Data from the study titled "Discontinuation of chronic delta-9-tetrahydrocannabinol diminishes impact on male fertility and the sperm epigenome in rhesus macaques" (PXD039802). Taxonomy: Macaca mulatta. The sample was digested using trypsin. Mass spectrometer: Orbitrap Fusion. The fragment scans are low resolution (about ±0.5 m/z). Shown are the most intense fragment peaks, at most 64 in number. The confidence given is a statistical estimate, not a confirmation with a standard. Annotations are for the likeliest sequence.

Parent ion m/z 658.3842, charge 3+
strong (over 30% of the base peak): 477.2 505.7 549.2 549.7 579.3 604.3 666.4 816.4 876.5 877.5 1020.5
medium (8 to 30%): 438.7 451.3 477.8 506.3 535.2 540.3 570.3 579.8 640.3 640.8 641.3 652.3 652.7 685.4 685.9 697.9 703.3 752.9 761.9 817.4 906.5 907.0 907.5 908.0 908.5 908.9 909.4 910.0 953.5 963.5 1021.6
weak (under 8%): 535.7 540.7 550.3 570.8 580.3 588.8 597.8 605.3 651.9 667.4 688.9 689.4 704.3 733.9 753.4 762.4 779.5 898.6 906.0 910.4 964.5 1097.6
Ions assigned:
mz,ion
451.3,y1 +K(+304.21)
579.3,y2 +Q
666.4,y3 +S
779.5,y4 +I
876.5,y5 +P
438.7,y5^2
963.5,y6 +S
1020.5,y7 +G
579.8,y8^2 +H
685.9,y10^2 +VI
604.3,b3 +(+304.21)-SPD
703.3,b4 +V
816.4,b5 +I
953.5,b6 +H
477.2,b6^2
505.7,b7^2 +G
1097.6,b8 +S
549.2,b8^2
597.8,b9^2 +P
697.9,b11^2 +IS
761.9,b12^2 +Q
570.3,y8-18^2
733.9,y11-18^2
540.3,b8-18^2
588.8,b9-18^2
688.9,b11-18^2
752.9,b12-18^2
652.3,p-18^3
605.3,b3 13C
667.4,y3 13C
704.3,b4 13C
817.4,b5 13C
877.5,y5 13C
964.5,y6 13C
1021.6,y7 13C
Interpretation: (+304.21)-SPDVIHGSPISQK(+304.21) (0.99)
Matched intensity: 70% | Stretches of unproven order: S1-D3